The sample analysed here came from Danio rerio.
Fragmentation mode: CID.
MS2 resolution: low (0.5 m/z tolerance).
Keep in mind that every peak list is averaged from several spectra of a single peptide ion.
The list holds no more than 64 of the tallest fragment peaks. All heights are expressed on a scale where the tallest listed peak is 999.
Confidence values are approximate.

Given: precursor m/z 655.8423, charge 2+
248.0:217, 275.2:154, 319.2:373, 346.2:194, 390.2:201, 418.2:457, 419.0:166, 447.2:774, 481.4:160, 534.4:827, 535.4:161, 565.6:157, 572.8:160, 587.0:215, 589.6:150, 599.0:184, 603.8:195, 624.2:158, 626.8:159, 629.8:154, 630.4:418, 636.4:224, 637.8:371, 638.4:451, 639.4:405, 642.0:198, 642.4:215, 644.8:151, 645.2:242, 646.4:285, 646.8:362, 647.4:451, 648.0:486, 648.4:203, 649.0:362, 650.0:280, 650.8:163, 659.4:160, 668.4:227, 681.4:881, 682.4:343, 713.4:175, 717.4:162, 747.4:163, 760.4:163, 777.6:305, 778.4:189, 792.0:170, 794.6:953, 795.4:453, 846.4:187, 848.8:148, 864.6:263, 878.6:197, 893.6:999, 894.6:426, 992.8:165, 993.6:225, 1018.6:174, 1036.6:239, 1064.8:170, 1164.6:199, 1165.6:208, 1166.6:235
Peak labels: 275.2 y(2) +QK | 346.2 y(3) +A | 534.4 y(5) +ST | 681.4 y(6) +F | 794.6 y(7) +L | 893.6 y(8) +V | 992.8 y(9) +V | 319.2 b(3) +C(+57.02)SA | 418.2 b(4) +V | 630.4 b(6) +VL | 777.6 b(7) +F | 864.6 b(8) +S | 1036.6 b(10) +TA | 1164.6 b(11) +Q | 1018.6 b(10)-H2O | 390.2 a(4) | 447.2 y(4) or y(8)²⁺ | 646.8 p-H2O²⁺ | 535.4 y(5) 13C | 682.4 y(6) 13C | 778.4 b(7) 13C | 795.4 y(7) 13C | 894.6 y(8) 13C
Sequence: C(+57.02)SAVVLFSTAQK
Match probability: 99%
PTMs: carbamidomethylation on C1; Formula: C57H95N15O18S; Calculated monoisotopic mass: 1309.6700 Da; Matched intensity: 51%; Bonds covered: 9 of 11; Order taken from the database: C1-A3